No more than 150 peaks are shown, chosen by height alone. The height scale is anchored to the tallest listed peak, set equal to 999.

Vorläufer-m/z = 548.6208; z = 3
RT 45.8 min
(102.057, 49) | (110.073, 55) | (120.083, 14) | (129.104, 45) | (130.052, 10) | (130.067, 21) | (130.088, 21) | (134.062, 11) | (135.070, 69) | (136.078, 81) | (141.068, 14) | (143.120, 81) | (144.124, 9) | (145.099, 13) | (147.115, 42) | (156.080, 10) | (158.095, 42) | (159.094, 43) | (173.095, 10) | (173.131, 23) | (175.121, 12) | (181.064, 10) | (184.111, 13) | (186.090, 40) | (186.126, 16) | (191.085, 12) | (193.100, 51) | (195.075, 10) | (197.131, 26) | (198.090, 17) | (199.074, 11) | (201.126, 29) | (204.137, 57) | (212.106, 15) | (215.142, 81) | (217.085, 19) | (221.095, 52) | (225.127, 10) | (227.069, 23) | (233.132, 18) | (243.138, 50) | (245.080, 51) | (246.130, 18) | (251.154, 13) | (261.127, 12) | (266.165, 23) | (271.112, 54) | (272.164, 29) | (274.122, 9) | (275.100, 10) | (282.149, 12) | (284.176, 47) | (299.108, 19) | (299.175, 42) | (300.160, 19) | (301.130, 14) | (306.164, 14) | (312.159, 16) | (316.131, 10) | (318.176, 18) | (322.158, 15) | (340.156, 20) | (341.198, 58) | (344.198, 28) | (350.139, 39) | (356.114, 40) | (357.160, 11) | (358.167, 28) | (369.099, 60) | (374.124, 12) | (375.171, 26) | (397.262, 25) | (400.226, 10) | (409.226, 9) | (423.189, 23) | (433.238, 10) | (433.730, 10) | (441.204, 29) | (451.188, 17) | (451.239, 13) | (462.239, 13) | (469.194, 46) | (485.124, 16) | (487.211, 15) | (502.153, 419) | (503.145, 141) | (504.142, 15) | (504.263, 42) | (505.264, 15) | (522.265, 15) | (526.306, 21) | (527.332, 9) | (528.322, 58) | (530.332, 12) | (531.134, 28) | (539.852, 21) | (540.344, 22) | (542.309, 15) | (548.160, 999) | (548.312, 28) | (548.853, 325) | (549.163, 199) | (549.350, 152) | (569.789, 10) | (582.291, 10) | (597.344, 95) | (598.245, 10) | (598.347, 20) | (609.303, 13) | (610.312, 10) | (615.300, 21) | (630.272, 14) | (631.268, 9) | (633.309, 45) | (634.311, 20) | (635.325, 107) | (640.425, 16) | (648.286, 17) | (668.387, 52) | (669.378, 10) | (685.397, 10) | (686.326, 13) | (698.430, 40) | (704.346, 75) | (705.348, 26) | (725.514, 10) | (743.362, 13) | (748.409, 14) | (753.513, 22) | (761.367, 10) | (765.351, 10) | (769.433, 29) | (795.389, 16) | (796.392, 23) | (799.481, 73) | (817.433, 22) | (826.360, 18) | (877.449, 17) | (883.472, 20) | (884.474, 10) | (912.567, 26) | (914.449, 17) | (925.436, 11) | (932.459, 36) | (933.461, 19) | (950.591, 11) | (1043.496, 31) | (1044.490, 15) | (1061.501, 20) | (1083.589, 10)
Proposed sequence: NPYWSLNTAAELHK
Match probability: 99%
Elemental formula: C75H110N20O22
Calculated monoisotopic mass: 1642.8104 Da
Precursor mass error: +18.4 ppm
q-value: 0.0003
Source protein: NADH:flavin oxidoreductase/NADH oxidase (yqjM, A0A1D2KKF0)
Location: 316-329
Neutral mass: 1642.841 Da
Order not fixed by the main ion series: N1-P2
Labelled peaks:
597.34  y5+
136.08  imm. Y
110.07  imm. H
668.39  y6+
102.06  imm. E
284.18  y2+
129.10  y1-H2O+
159.09  imm. W
299.18  y5++
147.12  y1+
769.43  y7+
375.17  b3+
397.26  y3+
266.17  y2-H2O+
526.31  y4+
130.09  y1-NH3+
598.35  y5+ isotope
883.47  y8+
648.29  b5+
212.11  b2+
630.27  b5-H2O+
184.11  a2+
743.36  b6-H2O+
357.16  b3-H2O+
433.24  y8-H2O++
761.37  b6+
884.47  y8+ isotope
433.73  y8-NH3++
1083.59  y10+
Likely interfering peptide: NALTGLPIGGGK/2 at m/z 549.33, with b2+ 186.09, y2+ 204.14, b4+ 400.23, y6+ 528.32, y8+ 698.43, y9+ 799.48, y10+ 912.57

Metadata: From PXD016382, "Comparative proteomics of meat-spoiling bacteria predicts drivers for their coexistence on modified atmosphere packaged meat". Conditions of this sample: material: bacterial cells; medium: meat simulation medium; time: exponential growth phase. Proteolysis was carried out with trypsin. MS instrument: Q Exactive HF-X | fragmentation: HCD.